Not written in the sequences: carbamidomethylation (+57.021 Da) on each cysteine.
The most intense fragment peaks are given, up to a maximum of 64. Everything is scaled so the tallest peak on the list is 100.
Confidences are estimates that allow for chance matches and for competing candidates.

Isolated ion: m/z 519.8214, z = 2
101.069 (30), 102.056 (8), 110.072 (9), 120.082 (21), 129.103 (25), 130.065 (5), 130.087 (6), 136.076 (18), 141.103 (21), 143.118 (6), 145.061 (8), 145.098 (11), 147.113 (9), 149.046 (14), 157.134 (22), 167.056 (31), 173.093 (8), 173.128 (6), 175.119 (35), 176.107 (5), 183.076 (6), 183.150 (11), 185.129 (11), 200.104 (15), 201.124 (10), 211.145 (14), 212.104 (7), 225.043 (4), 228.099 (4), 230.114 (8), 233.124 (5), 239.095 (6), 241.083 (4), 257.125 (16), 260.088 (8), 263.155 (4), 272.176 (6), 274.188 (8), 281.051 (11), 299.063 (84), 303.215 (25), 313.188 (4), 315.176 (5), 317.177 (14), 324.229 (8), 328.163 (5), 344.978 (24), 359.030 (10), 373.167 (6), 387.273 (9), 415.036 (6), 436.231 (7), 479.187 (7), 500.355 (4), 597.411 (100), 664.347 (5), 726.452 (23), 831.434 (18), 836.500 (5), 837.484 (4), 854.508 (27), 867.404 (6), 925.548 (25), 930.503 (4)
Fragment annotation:
597.41  y5
175.12  y1
854.51  y7
925.55  y8
726.45  y6
157.13  a2
185.13  b2
387.27  y3
274.19  y2
102.06  E immonium
324.23  internal PLI
836.50  y7-H2O
500.36  y4
837.48  y7-NH3
313.19  b3
Top hit: IAQEPLIVR 0.99
Mods: none; Molecular formula: C47H83N13O13; Share of listed intensity explained: 33%; Order taken from the database: none

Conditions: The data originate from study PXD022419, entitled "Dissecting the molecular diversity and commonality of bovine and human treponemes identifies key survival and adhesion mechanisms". Sample details: organism: Treponema sp. T19; material: cell pellet. Cleaved with trypsin. These spectra were measured on Q Exactive.